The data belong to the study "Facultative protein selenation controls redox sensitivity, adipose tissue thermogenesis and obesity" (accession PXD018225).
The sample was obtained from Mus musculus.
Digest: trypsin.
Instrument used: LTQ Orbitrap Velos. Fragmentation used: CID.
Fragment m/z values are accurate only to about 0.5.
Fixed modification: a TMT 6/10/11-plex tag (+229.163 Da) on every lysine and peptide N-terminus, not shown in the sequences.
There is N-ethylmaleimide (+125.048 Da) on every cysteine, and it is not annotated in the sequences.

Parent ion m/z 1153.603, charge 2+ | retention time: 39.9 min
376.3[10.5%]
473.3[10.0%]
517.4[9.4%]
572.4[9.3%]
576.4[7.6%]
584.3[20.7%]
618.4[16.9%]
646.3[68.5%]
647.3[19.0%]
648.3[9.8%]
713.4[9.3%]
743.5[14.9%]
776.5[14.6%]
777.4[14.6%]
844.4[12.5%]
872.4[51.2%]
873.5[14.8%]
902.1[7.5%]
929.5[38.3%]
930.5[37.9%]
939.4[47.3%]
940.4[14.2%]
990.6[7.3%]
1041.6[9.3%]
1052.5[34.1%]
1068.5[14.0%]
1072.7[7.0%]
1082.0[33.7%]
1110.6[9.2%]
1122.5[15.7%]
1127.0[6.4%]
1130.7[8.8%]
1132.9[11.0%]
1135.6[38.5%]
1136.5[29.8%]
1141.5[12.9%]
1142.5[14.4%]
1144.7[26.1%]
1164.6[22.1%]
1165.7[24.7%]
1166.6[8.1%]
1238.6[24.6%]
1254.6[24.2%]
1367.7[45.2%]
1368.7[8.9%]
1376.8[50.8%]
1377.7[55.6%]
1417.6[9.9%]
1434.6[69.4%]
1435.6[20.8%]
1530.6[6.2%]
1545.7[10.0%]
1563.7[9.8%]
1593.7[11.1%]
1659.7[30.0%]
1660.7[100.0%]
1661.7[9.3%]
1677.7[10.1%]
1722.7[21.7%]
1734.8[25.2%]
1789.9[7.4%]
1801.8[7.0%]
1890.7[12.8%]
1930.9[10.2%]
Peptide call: SVGVGNEPVGELPEESPQPR
Certainty: 99%
Close rivals: nothing close
PTMs: only the fixed ones; Elemental formula: C96[13C]4H161N26[15N]O35; Monoisotopic mass: 2305.1753 Da; Precursor neutral mass: 2305.191 Da
Matched peaks: 473.3 = b3, 572.4 = b4, 584.3 = y5, 713.4 = y6, 743.5 = b6, 844.4 = a7, 872.4 = b7, 873.5 = b7 isotope, 939.4 = y8, 940.4 = y8 isotope, 1052.5 = y9, 1068.5 = b9, 1144.7 = prec-H2O++, 1238.6 = y11, 1254.6 = b11, 1367.7 = b12, 1368.7 = b12 isotope, 1417.6 = y13-NH3, 1434.6 = y13, 1435.6 = y13 isotope, 1545.7 = y14-H2O, 1563.7 = y14, 1593.7 = b14, 1659.7 = y15-H2O, 1660.7 = y15-NH3, 1661.7 = y15-NH3 isotope, 1677.7 = y15, 1722.7 = b15, 1734.8 = y16